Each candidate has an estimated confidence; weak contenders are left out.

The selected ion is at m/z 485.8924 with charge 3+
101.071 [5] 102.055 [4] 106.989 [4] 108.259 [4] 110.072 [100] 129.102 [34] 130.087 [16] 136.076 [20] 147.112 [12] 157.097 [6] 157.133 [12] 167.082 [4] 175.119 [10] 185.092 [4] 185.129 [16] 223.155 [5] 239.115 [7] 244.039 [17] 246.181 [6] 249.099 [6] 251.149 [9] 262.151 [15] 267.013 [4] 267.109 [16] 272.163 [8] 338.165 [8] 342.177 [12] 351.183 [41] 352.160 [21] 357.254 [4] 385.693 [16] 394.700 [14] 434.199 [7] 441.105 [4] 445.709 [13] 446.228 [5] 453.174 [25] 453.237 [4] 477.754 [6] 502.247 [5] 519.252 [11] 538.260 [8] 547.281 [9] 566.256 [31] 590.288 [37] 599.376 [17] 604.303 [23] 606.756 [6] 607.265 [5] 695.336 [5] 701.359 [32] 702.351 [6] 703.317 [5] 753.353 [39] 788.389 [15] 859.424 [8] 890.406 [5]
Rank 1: HEADLHYAQESR (confidence 0.99)
Calculated monoisotopic mass: 1454.6539 Da | Matched intensity: 50% | Bond coverage: 8 of 11 | From protein: Centrosomal protein of 72 kDa (Cep72, Q9D3R3) | Residues: 221-232 | Precursor neutral mass: 1454.655 Da | Stretches of unproven order: H1-E2, A3-D4, Q9-E10
Peaks accounted for: 110.072 = Imm-H, 753.353 = y6, 590.288 = y5, 566.256 = b5, 453.174 = b4, 352.160 = b6^2+, 136.076 = Imm-Y, 267.109 = b2, 262.151 = y2, 445.709 = y7^2+, 519.252 = y4, 175.119 = y1, 251.149 = int. LH, 538.260 = a5, 239.115 = a2, 249.099 = b2-H2O, 890.406 = y7, 502.247 = y8^2+, 703.317 = b6, 223.155 = int. LH-CO, 101.071 = Imm-Q, 102.055 = Imm-E

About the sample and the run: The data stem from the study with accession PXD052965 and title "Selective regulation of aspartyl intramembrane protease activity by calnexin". The specimen is from Mus musculus. Testis lysed in 0.5% DDM, anti-SPPL2c sepharose immunoprecipitation, on-bead trypsin then Lys-C digestion, C18 desalting; nanoLC (120 min gradient) on Q Exactive HF, DDA Top10; Progenesis QIP label-free quantification. The sample: material: testis; treatment: immunoprecipitation with anti-SPPL2c beads; extract: 0.5% DDM lysate, on-bead tryptic digest. Proteins were subjected to digestion with trypsin. Measured on Q Exactive HF.